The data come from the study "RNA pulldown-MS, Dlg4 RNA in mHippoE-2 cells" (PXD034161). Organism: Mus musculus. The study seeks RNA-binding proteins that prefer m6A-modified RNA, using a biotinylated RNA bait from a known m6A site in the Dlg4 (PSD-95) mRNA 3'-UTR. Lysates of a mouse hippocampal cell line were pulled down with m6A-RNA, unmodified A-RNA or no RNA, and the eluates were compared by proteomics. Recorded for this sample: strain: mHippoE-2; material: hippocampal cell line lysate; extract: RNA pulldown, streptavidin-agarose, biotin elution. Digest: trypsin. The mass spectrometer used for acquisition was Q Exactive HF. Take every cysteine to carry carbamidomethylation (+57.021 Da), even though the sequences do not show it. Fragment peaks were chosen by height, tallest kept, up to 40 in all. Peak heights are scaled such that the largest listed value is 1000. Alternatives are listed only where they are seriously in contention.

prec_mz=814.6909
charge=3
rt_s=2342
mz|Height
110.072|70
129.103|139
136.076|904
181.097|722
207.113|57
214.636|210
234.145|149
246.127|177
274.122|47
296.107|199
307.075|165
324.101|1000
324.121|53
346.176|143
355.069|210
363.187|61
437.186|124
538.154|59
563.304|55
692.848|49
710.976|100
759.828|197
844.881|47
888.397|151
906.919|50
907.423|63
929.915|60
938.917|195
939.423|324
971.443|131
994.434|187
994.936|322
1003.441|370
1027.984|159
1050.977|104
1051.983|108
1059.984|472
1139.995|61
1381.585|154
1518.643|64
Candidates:
1. YCIETSGIHSSGSM[Oxidation]DTHSLESK (0.99)
Modified residues: oxidation on M14
Elemental formula: C99H156N28O40S2
Calculated monoisotopic mass: 2441.0475 Da
Share of listed intensity explained: 76%
Bond coverage: 11 of 21
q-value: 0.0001
Protein match: Supervillin (Svil, Q8K4L3)
Species: Mus musculus
Observed mass: 2441.051 Da
Order not fixed by the main ion series: G7-I8, S10-H17, S18-L19, S21-K22
Annotated peaks:
ion	m/z
Imm-H	110.07
y1-18	129.10
Imm-Y	136.08
y2	234.15
internal CI-28	246.13
internal CI	274.12
a2	296.11
b2	324.10
y3	363.19
b3	437.19
y5	563.30
y14^2+	759.83
y16^2+	844.88
y17^2+	888.40
y18-64^2+	906.92
y18-64^2+ isotope	907.42
y18-18^2+	929.92
y18^2+	938.92
y18^2+ isotope	939.42
y19-64^2+	971.44
y19-18^2+	994.43
y19-17^2+	994.94
y19^2+	1003.44
y20-64^2+	1027.98
y20-18^2+	1050.98
y20^2+	1059.98
y21^2+	1140.00
y13	1381.59
y14	1518.64